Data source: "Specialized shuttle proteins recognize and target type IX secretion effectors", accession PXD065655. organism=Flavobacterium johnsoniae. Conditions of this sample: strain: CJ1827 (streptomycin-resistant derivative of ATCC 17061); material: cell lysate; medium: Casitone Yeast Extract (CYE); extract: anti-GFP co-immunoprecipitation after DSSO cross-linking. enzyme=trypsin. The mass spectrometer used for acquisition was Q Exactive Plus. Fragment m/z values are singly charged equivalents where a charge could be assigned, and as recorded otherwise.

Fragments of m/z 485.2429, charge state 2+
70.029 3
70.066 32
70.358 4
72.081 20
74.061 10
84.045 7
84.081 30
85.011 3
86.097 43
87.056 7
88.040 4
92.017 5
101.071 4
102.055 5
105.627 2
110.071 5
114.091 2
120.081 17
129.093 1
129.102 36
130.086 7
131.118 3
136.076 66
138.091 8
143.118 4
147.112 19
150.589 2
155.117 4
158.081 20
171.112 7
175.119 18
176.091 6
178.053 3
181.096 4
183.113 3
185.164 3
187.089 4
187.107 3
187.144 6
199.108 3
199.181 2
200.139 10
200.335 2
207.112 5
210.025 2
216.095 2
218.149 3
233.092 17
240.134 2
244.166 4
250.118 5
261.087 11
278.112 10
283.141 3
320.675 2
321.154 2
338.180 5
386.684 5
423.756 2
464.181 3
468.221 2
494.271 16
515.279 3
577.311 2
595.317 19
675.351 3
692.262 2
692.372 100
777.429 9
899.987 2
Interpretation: YNPTGVYR, probability 99%
PTMs: none
Precursor mass error: -0.3 ppm
Share of listed intensity explained: 49%
Protein: beta-galactosidase (BKM63_11295, A0A1J7BU21)
Measured neutral mass: 968.471 Da
Order taken from the database: Y1-N2, G5-V6
Peak labels: {"Imm-P": 70.07, "Imm-V": 72.08, "Imm-T": 74.06, "Imm-N": 87.06, "Imm-Y": 136.08, "PT-CO internal": 171.11, "y1": 175.12, "PT-H2O internal": 181.10, "PT internal": 199.11, "a2": 250.12, "b2-NH3": 261.09, "b2": 278.11, "y2-NH3": 321.15, "y2": 338.18, "y4": 494.27, "y5-H2O": 577.31, "y5": 595.32, "y6-NH3": 675.35, "y6": 692.37}